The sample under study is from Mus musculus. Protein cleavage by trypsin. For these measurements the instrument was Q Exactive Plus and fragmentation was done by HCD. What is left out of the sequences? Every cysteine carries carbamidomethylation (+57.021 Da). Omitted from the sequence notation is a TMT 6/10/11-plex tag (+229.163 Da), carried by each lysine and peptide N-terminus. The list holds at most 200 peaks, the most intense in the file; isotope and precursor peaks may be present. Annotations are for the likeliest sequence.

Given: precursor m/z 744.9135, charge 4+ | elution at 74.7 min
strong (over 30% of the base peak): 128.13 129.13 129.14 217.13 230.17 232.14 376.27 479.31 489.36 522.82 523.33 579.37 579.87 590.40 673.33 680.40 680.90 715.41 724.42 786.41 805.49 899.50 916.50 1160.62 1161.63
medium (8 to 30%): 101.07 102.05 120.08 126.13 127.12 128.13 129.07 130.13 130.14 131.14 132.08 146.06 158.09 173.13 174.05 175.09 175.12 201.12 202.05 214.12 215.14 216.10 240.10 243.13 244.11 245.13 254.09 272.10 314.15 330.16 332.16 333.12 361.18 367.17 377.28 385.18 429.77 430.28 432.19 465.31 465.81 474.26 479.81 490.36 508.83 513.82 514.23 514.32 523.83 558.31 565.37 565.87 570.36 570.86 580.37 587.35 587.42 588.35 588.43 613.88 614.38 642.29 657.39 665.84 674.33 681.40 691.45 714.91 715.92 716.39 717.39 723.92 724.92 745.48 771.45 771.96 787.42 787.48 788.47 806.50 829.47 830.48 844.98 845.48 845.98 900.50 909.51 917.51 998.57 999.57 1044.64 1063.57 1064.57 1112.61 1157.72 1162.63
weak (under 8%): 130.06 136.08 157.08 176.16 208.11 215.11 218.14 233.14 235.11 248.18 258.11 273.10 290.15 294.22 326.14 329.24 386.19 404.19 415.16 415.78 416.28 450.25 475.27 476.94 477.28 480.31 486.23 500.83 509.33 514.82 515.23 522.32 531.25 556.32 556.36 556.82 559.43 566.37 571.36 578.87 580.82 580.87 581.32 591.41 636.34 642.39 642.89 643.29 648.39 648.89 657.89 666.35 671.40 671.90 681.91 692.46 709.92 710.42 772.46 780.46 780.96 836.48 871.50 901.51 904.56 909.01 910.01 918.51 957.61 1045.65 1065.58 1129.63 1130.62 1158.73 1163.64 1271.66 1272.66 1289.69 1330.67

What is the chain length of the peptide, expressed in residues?
It contains 22 residues.

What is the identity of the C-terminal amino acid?
Arginine [R].

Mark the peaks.
Q immonium at 101.07; E immonium at 102.05; F immonium at 120.08; reporter at 126.13; reporter at 127.12; reporter at 128.13; reporter at 128.13; reporter at 129.13; reporter at 129.14; reporter at 130.13; reporter at 130.14; reporter at 131.14; y1-NH3 at 158.09; internal-SL-CO at 173.13; y1 at 175.12; internal-SL at 201.12; y2-NH3 at 215.11; internal-LE-CO at 215.14; internal-PF-CO at 217.13; internal-PF-CO M+1 at 218.14; cleaved tag at 230.17; y2 at 232.14; y2 M+1 at 233.14; internal-FS at 235.11; internal-EQ-H2O at 240.10; internal-LE at 243.13; internal-PF at 245.13; internal-EQ at 258.11; b1²⁺ at 294.22; internal-PFS-H2O at 314.15; internal-SLE at 330.16; internal-PFS at 332.16; y3 at 361.18; b4²⁺ at 429.77; b4²⁺ M+1 at 430.28; y4 at 474.26; y4 M+1 at 475.27; b5²⁺ at 479.31; b5²⁺ M+1 at 479.81; b5²⁺ M+2 at 480.31; b6-H2O²⁺ at 513.82; b6-H2O²⁺ M+1 at 514.32; b6-H2O²⁺ M+2 at 514.82; b6²⁺ at 522.82; b6²⁺ M+1 at 523.33; b6²⁺ M+2 at 523.83; a1 at 559.43; b7-H2O²⁺ at 570.36; b7-H2O²⁺ M+1 at 570.86; b7-H2O²⁺ M+2 at 571.36; b7²⁺ at 579.37; b7²⁺ M+1 at 579.87; b7²⁺ M+2 at 580.37; y10²⁺ at 580.82; b7²⁺ M+3 at 580.87; y10²⁺ M+1 at 581.32; y5 at 587.35; b1 at 587.42; y5 M+1 at 588.35; b1 M+1 at 588.43; b8-H2O²⁺ at 671.40; b8-H2O²⁺ M+1 at 671.90; b8²⁺ at 680.40; b8²⁺ M+1 at 680.90; b8²⁺ M+2 at 681.40; b8²⁺ M+3 at 681.91; b9-H2O²⁺ at 714.91; b9-H2O²⁺ M+1 at 715.41; b9-H2O²⁺ M+2 at 715.92; y6 at 716.39; y6 M+1 at 717.39; b9²⁺ at 723.92; b9²⁺ M+1 at 724.42; b9²⁺ M+2 at 724.92; b10-H2O²⁺ at 771.45; b10-H2O²⁺ M+1 at 771.96; b10-H2O²⁺ M+2 at 772.46; b10²⁺ at 780.46; b10²⁺ M+1 at 780.96; y7 at 829.47; y7 M+1 at 830.48; b11²⁺ at 844.98; b11²⁺ M+1 at 845.48; b11²⁺ M+2 at 845.98; b12²⁺ at 909.01; b12²⁺ M+1 at 909.51; b12²⁺ M+2 at 910.01; y8 at 916.50; y8 M+1 at 917.51; y8 M+2 at 918.51; b5 at 957.61; b6 at 1044.64; b6 M+1 at 1045.65; y9 at 1063.57; y9 M+1 at 1064.57; y9 M+2 at 1065.58; b7 at 1157.72; b7 M+1 at 1158.73; y10 at 1160.62; y10 M+1 at 1161.63; y10 M+2 at 1162.63; y10 M+3 at 1163.64; y11-NH3 at 1271.66; y11-NH3 M+1 at 1272.66

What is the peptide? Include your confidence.
  KPSSVSLW[Oxidation]SLEQPFSIELIEGR (high)